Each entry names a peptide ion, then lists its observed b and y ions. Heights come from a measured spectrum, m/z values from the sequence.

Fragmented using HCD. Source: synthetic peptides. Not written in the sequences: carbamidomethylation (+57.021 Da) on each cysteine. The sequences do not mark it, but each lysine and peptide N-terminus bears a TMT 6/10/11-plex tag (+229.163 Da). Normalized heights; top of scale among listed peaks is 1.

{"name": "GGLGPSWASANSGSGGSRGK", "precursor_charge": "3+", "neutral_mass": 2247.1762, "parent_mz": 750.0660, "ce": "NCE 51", "MZ": [287.192,344.213,376.276,433.297,457.297,514.319,611.371,698.403,790.473,884.483,955.520,1021.559,1135.602,1293.671], "intensity": [0.35,0.82,0.16,0.36,0.56,1.00,0.06,0.48,0.03,0.06,0.04,0.04,0.04,0.03], "ion": ["b1","b2","y1","y2","b3","b4","b5","b6","y6","b7","b8","y9","y10","y12"]}

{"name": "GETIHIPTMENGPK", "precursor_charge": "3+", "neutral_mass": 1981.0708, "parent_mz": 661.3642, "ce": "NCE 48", "MZ": [237.168,287.192,376.276,384.216,416.234,473.328,489.285,517.282,530.350,630.366,644.393,767.425,773.435,904.476,1005.524,1102.576], "intensity": [0.02,0.04,0.15,0.08,0.29,0.19,0.21,1.00,0.19,0.70,0.09,0.12,0.04,0.02,0.01,0.01], "ion": ["y2++","b1","y1","b5++","b2","y2","b7++","b3","y3","b4","y4","b5","y5","y6","y7","y8"]}

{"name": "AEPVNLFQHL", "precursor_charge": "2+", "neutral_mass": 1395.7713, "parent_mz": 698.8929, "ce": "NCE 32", "MZ": [269.161,301.207,397.219,430.250,527.303,544.288,626.371,633.346,657.372,740.414,771.415,853.498,967.536,1000.567,1128.625], "intensity": [1.00,0.06,0.10,0.28,0.03,0.06,0.12,0.24,0.02,0.37,0.02,0.32,0.03,0.27,0.39], "ion": ["y2","b1","y3","b2","b3","y4","b4","b9++","y5","b5","y6","b6","y8","b7","b8"]}

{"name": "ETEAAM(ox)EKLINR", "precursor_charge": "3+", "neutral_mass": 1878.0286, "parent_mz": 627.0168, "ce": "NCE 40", "MZ": [175.119,289.162,359.213,402.246,436.798,460.260,501.319,515.330,589.303,660.340,682.860,731.377,739.402,760.919,795.944,852.966,872.588,878.413,1001.630], "intensity": [1.00,0.20,0.55,0.15,0.34,0.25,0.20,0.17,0.71,0.72,0.11,0.55,0.06,0.03,0.03,0.06,0.06,0.02,0.06], "ion": ["y1","y2","b1","y3","y5++","b2","y6++","y4","b3","b4","b8++","b5","b9++","y11++","b10++","b11++","y5","b6","y6"]}

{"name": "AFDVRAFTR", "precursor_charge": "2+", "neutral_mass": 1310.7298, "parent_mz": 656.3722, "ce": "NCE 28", "MZ": [175.119,276.167,301.207,375.224,409.740,423.235,432.738,448.276,494.272,506.272,518.792,563.303,569.316,662.371,749.442,818.472,864.469,1011.537], "intensity": [0.28,0.04,0.19,0.26,0.03,0.04,0.02,0.07,0.10,0.02,0.02,1.00,0.09,0.04,0.38,0.04,0.03,0.05], "ion": ["y1","y2","b1","y6++","b5++","y3","y7++","b2","y4","y8++","b7++","b3","b8++","b4","y6","b5","y7","y8"]}

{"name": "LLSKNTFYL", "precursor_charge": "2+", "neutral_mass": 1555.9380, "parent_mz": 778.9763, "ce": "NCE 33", "MZ": [295.165,343.254,450.818,456.338,507.839,543.370,558.363,631.897,713.429,900.628,1014.582,1101.614,1115.719,1214.698], "intensity": [0.08,0.38,0.12,0.20,0.17,0.06,0.52,1.00,0.71,0.01,0.03,0.07,0.01,0.10], "ion": ["y2","b1","b4++","b2","b5++","b3","b6++","b7++","b8++","b4","y6","y7","b6","y8"]}

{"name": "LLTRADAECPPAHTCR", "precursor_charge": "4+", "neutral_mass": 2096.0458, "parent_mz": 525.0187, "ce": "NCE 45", "MZ": [175.119,287.132,322.650,335.150,343.254,357.247,371.177,392.766,419.703,436.197,450.279,456.338,485.798,550.319,557.386,573.256,630.334,644.293,678.861,727.387,741.346,821.365,838.399,899.551,1099.631,1259.661], "intensity": [0.32,0.07,0.01,0.09,0.19,0.10,0.04,0.02,0.04,0.25,1.00,0.14,0.29,0.77,0.05,0.27,0.20,0.24,0.04,0.01,0.33,0.02,0.08,0.03,0.04,0.01], "ion": ["y1","y4++","y5++","y2","b1","b4++","y6++","b5++","y7++","y3","b6++","b2","b7++","b8++","b3","y4","b9++","y5","b10++","b11++","y6","y14++","y7","b6","b8","b9"]}

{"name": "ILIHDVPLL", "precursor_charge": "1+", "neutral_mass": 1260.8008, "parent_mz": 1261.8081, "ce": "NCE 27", "MZ": [343.254,456.338,569.422,693.393,706.481,806.477,821.508,919.561,920.577,1017.629,1130.714], "intensity": [0.03,0.09,0.22,0.08,0.14,0.03,0.66,0.04,1.00,0.03,0.10], "ion": ["b1","b2","b3","y6","b4","y7","b5","y8","b6","b7","b8"]}

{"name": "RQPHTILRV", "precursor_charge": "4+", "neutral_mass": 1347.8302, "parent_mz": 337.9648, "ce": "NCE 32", "MZ": [118.086,193.639,194.139,250.152,257.669,274.187,283.835,301.205,306.195,374.724,386.271,387.271,425.248,500.355,514.330,601.403,611.383,748.442], "intensity": [0.01,0.12,0.03,0.14,0.24,0.18,0.04,0.04,0.58,0.59,0.13,1.00,0.06,0.44,0.04,0.15,0.12,0.01], "ion": ["y1","b1++","y3++","b4+++","b2++","y2","b5+++","y5++","b3++","b4++","b1","y3","b5++","y4","b2","y5","b3","b4"]}